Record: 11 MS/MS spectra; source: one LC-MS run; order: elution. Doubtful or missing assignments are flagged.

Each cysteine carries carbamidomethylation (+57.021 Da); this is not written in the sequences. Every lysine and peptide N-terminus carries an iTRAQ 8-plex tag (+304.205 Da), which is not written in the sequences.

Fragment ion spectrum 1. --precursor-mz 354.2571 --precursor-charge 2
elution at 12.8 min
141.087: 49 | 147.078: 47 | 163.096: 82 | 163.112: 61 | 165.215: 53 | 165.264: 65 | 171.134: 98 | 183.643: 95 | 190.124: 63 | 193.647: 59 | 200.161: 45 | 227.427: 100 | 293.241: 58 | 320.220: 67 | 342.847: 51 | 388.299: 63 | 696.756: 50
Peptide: unidentified

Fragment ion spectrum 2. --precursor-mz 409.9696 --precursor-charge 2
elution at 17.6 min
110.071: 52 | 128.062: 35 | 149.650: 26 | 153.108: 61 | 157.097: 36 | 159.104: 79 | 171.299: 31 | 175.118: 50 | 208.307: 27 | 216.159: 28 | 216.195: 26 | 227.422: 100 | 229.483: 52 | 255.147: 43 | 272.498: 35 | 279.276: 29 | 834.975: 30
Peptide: unassigned

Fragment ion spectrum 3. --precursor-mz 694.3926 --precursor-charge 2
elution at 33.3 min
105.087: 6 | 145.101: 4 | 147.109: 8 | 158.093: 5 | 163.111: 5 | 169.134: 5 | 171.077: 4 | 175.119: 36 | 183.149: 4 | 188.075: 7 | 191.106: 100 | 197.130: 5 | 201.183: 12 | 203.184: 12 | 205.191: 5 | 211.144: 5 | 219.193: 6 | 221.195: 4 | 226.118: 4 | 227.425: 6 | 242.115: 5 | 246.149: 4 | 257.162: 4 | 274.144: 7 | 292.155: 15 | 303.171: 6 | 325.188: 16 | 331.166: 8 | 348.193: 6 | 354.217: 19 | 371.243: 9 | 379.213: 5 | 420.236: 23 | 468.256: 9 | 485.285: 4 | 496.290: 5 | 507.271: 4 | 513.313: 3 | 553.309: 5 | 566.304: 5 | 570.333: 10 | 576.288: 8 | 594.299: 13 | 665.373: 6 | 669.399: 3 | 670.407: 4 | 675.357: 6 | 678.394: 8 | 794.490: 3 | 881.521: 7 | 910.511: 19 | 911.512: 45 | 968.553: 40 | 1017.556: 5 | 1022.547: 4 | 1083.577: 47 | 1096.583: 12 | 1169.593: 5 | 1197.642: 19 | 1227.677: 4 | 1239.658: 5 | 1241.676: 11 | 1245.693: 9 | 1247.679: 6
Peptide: DSSVPLNPVR
Match confidence: fairly confident, 90%
Calculated monoisotopic mass: 1386.7774 Da
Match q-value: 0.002
Peak assignments:
158.093,y1-NH3
175.119,y1
257.162,y2-NH3
325.188,int. PLN
354.217,y3-NH3
371.243,y3
420.236,b1
468.256,y4-NH3
485.285,y4
507.271,b2
566.304,a3
576.288,b3-H2O
594.299,b3
675.357,b4-H2O
678.394,y6-NH3
794.490,y7
881.521,y8
968.553,y9
1017.556,b7
1096.583,b8-H2O

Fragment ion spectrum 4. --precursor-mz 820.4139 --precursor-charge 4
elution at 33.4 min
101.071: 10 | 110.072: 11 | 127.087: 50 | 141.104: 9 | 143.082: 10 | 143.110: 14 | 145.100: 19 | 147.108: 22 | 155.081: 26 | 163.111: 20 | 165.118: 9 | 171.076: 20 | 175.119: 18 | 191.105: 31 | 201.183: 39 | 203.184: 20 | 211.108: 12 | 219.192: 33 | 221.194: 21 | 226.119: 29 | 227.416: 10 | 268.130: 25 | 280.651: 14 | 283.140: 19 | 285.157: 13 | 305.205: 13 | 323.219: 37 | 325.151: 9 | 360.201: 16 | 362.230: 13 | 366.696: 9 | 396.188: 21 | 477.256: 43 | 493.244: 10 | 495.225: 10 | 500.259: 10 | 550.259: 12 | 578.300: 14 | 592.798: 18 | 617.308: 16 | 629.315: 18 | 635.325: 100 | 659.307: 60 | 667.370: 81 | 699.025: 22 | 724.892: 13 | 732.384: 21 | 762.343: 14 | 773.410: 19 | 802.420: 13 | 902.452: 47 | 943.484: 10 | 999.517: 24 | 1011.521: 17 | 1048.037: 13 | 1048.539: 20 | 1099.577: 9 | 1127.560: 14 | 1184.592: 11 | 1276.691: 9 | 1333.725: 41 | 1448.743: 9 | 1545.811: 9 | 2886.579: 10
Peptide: not identified

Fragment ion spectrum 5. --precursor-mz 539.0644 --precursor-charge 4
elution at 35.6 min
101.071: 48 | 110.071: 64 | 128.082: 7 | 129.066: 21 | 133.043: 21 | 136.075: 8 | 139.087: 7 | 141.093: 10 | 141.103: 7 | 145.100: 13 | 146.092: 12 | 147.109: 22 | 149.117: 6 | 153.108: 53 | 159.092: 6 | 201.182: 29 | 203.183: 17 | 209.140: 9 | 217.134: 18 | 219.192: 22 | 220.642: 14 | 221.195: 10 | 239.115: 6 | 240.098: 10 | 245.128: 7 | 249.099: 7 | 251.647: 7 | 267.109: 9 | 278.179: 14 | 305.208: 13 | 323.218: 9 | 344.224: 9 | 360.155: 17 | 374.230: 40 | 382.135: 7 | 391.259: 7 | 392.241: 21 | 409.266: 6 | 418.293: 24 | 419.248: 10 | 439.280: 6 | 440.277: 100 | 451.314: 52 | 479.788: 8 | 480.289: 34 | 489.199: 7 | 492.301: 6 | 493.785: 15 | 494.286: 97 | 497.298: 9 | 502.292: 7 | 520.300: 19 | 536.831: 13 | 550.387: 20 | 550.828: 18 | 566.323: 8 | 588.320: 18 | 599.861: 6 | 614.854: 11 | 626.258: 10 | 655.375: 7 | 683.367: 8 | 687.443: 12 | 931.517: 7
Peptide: no confident match

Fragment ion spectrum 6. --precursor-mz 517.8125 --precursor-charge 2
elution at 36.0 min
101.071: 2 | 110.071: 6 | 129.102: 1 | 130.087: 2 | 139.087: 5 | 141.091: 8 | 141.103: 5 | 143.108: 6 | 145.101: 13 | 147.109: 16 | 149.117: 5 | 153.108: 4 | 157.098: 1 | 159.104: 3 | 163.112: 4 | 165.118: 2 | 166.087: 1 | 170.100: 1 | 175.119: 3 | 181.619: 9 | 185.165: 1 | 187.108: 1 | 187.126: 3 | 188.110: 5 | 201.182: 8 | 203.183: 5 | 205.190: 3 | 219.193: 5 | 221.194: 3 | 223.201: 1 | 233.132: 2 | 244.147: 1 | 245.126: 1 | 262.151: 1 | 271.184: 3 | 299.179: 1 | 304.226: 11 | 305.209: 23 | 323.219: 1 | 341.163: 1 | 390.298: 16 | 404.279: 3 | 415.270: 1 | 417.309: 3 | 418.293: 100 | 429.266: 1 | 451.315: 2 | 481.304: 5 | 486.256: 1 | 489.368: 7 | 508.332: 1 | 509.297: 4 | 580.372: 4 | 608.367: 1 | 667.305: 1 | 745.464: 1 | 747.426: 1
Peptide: not identified

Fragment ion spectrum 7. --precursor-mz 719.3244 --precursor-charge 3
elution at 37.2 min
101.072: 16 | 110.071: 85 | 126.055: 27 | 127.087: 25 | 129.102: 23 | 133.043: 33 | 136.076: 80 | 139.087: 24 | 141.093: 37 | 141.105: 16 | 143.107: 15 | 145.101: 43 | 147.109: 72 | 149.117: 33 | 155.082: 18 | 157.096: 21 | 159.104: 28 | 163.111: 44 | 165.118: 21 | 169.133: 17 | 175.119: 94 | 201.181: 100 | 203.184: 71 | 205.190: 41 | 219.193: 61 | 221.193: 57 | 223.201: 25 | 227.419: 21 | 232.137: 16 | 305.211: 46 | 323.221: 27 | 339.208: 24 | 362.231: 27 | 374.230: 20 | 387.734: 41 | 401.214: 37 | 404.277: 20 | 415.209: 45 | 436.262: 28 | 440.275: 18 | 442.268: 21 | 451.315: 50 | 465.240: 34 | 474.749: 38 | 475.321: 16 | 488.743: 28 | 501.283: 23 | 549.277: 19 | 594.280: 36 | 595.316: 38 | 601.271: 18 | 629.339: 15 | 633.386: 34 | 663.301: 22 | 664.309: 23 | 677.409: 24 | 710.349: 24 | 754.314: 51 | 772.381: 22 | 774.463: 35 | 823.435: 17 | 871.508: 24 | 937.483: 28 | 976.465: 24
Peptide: unassigned

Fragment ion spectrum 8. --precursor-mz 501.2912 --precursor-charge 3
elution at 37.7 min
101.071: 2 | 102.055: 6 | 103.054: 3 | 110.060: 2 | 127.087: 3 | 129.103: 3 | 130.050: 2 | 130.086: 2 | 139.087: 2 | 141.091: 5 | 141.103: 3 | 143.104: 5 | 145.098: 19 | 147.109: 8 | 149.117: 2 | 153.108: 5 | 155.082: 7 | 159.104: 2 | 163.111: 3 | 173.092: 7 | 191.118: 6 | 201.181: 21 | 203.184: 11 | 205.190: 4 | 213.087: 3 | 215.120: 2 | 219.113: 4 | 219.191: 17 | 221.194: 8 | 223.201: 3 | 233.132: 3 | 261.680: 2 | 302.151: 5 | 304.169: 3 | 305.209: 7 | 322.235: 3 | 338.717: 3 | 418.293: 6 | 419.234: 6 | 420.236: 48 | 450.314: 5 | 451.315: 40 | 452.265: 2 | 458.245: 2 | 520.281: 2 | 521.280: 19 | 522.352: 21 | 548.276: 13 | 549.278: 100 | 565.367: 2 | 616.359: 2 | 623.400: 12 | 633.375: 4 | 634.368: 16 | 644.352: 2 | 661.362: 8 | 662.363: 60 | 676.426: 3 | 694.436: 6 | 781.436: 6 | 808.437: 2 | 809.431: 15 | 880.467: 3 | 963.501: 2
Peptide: DEFIIEK
Match confidence: doubtful, 20%
Not ruled out: DEIFIEK - doubtful, 5%
These differ by one swap of neighbours.
Peak assignments for the first candidate:
102.055,immonium E
338.717,y3-NH3²⁺
420.236,b1
451.315,y1
521.280,a2
549.278,b2
676.426,y3-NH3
781.436,a4
809.431,b4

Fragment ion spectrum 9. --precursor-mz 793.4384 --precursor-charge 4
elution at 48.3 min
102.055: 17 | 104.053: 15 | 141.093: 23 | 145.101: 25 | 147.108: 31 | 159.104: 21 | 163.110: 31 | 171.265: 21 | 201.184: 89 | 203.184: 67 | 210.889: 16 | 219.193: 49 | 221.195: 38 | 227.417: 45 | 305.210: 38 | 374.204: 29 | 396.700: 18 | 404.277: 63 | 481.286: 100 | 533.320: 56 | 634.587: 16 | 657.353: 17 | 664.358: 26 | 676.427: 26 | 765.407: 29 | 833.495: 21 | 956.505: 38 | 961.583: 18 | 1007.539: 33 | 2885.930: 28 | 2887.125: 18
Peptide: VEMTLEVLNEKEADERPAGK
Match confidence: fairly confident, 90%
Calculated monoisotopic mass: 3169.7421 Da
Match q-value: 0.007
Peak assignments:
102.055,immonium E
104.053,immonium M
305.210,cleaved tag
404.277,b1
481.286,y6²⁺
533.320,b2
664.358,b3
676.427,y4
765.407,b4
961.583,y6
1007.539,b6

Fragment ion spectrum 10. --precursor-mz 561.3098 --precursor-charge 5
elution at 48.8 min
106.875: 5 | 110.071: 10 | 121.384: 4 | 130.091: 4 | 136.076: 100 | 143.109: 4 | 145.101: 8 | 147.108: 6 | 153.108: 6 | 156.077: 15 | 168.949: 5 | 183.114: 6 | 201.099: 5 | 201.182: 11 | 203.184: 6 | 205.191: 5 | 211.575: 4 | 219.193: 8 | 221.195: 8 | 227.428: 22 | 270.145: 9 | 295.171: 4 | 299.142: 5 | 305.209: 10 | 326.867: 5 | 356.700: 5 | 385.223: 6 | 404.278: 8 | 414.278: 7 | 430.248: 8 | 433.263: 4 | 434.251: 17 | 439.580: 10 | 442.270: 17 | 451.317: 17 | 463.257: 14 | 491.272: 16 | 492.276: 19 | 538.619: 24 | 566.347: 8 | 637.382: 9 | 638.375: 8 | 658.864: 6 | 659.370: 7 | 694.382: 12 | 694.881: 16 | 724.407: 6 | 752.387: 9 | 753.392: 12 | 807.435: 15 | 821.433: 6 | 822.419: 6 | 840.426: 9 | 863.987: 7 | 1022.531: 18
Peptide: no confident match

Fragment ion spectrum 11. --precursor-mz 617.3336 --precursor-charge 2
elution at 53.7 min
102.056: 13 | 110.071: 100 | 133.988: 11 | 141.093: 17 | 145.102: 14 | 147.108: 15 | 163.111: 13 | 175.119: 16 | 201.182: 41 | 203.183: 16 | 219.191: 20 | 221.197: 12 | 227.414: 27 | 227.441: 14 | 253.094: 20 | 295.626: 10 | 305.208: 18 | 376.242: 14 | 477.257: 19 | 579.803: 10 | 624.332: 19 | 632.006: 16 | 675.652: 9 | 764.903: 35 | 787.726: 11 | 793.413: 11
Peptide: unassigned

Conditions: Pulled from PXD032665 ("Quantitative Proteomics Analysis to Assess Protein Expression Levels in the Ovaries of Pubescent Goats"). The biological material was derived from Capra hircus. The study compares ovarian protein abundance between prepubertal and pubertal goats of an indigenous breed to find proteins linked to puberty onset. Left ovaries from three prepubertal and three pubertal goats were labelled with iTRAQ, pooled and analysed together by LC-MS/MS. Sample conditions: strain: Anhui white goat; material: ovary; itraq mix: prepubertal and pubertal ovaries. Proteins were subjected to digestion with trypsin. These spectra were measured on Q Exactive HF.